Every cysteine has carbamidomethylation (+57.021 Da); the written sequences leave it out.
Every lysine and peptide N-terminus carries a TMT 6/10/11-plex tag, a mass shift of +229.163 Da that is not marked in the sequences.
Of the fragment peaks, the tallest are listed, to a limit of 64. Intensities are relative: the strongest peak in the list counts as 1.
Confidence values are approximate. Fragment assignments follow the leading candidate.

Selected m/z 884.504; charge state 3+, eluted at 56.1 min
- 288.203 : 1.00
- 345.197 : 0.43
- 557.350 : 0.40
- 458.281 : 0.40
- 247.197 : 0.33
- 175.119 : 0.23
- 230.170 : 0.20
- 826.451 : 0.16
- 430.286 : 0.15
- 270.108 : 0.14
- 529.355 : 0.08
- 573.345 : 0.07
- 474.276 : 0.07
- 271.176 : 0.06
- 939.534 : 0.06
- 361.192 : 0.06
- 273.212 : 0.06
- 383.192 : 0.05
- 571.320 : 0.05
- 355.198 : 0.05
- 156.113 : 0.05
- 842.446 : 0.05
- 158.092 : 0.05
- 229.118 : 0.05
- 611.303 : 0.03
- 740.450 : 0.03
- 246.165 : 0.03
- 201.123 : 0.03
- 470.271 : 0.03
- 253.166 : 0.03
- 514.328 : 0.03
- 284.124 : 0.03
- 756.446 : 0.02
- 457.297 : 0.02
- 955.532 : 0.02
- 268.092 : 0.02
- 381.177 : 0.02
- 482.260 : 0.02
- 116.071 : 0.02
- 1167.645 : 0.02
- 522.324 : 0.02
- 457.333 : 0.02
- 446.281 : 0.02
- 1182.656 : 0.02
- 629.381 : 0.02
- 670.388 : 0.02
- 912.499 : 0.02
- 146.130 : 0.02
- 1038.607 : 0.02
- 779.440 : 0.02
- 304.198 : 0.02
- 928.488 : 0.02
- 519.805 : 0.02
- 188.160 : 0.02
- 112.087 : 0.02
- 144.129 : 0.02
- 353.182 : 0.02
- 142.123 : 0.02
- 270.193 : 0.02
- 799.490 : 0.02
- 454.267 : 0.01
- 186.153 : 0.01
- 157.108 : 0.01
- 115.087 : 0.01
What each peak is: no assignments
Top candidate: no confident match
Observed mass: 2650.490 Da

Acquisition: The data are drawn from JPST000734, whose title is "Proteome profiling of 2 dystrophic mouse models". Sample organism: Mus musculus. Recorded for this sample: strain: C57BL/6 background; material: tibialis anterior muscle; health: mixed: healthy and Duchenne muscular dystrophy models; time: 80 weeks of age; multiplexed genotypes: wild type, mdx, mdx52 (3 mice each); fraction: IEF fraction 15. Enzymatic digestion was performed using trypsin. Mass spectrometer: Q Exactive. Fragmentation method: HCD.